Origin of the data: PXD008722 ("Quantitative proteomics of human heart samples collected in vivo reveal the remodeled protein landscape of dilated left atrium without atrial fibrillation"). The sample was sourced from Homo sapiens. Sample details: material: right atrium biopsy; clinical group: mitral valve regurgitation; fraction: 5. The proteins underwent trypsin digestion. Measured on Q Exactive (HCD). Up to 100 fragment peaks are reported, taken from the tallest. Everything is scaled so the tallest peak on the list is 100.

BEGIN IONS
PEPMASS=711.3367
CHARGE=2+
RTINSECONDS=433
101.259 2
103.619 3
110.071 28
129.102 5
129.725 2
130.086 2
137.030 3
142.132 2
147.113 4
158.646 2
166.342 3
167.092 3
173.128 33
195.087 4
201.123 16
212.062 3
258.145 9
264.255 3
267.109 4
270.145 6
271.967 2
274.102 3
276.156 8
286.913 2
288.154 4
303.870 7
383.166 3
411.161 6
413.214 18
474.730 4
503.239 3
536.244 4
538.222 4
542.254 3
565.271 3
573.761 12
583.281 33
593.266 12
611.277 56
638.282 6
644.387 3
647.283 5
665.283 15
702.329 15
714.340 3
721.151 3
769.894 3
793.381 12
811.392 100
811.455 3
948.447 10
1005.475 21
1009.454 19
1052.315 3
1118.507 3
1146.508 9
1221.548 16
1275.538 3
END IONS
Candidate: SLSEGHPTAQ[Deamidated]HEK
How sure: firm, 99%
Mass error: +0.4 ppm
Cleavages seen: 10 of 12
Protein match: Very long-chain specific acyl-CoA dehydrogenase, mitochondrial (ACADVL, P49748)
Position in protein: 588-600
Precursor neutral mass: 1420.659 Da
Stretches of unproven order: S1-L2, T8-A9
Explained peaks:
y7 811.392
b6 611.277
a2 173.128
a6 583.281
H immonium 110.071
y9 1005.475
b10 1009.454
y3 413.214
y11 1221.548
b2 201.123
precursor-H2O 2+ 702.329
int PTAQ[Deamidated]HE 665.283
b11 2+ 573.761
y7-H2O 793.381
b6-H2O 593.266
y8 948.447
y2-H2O 258.145
b11 1146.508
y2 276.156
int SEGH 411.161
b3-H2O 270.145
b12 2+ 638.282
y1-H2O 129.102
int GH 195.087
y8 2+ 474.730
y1 147.113
b3 288.154
int Q[Deamidated]H 267.109
int PTAQ[Deamidated]H 536.244
int GH-CO 167.092
y4 542.254
y9 2+ 503.239
y6 714.340
int SEG 274.102
y1-NH3 130.086